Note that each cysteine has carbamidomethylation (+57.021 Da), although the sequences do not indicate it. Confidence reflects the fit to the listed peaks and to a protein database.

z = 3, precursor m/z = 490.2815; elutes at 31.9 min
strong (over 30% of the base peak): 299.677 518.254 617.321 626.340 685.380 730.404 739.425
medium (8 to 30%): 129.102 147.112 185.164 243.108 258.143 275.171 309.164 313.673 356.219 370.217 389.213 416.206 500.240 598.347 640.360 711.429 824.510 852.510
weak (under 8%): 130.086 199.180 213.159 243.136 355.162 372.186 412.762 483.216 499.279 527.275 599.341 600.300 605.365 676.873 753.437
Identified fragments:
ion	m/z
y1-H2O	129.102
y1-NH3	130.086
y1	147.112
IV-CO internal	185.164
IV internal	213.159
NQ internal	243.108
y2-NH3	258.143
y2	275.171
y5^2	309.164
b5^2	313.673
b6^2	370.217
y3-NH3	372.186
y3	389.213
b3	416.206
y4-H2O	500.240
y4	518.254
CRPL internal	527.275
a5	598.347
y5-NH3	600.300
y10^2	605.365
y5	617.321
b5	626.340
y11-NH3^2	676.873
y11^2	685.380
a6	711.429
y6	730.404
b6	739.425
a7	824.510
b7	852.510
Leading candidate: VCRPLLIVENQK
Match confidence: 0.99
Could also be: none close
PTMs: only the fixed ones; Theoretical neutral mass: 1467.8232 Da; Error: -0.3 ppm; Share of listed intensity explained: 84%; Source protein: DNA-directed RNA polymerase II subunit RPB2 (rpb-2, Q10578); Protein's organism: Caenorhabditis elegans; Measured neutral mass: 1467.823 Da

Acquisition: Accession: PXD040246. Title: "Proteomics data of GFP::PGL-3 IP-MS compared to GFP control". Material from Caenorhabditis elegans was analysed. Sample details: material: embryos; treatment: heat stress (26 °C); extract: GFP-Trap immunoprecipitation. The protein sample was treated with trypsin for digestion. Fragmentation by HCD; spectra measured on Orbitrap Exploris 480.